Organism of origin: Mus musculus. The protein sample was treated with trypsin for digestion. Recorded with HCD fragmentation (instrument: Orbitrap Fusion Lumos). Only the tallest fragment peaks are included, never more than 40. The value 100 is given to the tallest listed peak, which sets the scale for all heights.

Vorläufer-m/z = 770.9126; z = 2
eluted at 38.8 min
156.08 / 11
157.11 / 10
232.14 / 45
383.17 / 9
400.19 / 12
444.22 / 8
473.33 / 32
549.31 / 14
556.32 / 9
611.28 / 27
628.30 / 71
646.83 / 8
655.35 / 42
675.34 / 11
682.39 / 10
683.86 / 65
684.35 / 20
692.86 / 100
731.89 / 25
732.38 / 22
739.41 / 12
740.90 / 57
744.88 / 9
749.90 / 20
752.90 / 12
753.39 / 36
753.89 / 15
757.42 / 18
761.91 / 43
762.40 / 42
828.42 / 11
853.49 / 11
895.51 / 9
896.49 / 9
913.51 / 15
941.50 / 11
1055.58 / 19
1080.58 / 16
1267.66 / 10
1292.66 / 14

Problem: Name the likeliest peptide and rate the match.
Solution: RGGELDISLRPDGR
Assignment confidence: firm, 99%

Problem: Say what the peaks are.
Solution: y1-18 (157.11), y2 (232.14), b4-17 (383.17), b4 (400.19), y4 (444.22), b10^2 (549.31), b6-17 (611.28), b6 (628.30), b12-17^2 (646.83), b12^2 (655.35), b13-17^2 (675.34), b13^2 (683.86), y13-17^2 (684.35), y13^2 (692.86), precursor-18^2 (761.91), precursor-17^2 (762.40), b8 (828.42), y8-18 (895.51), y8-17 (896.49), y8 (913.51), b9 (941.50), b10-17 (1080.58), b12-17 (1292.66)

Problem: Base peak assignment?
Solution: The ion y13^2 gives the peak at m/z 692.86; it corresponds to the last 13 residues (GGELDISLRPDGR), charge 2+.

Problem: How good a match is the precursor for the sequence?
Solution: Computed m/z 770.9132, giving -0.7 ppm error.

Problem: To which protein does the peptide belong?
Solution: Phenazine biosynthesis-like domain-containing protein 1 (Pbld1, Q9DCG6), residues 258 to 271.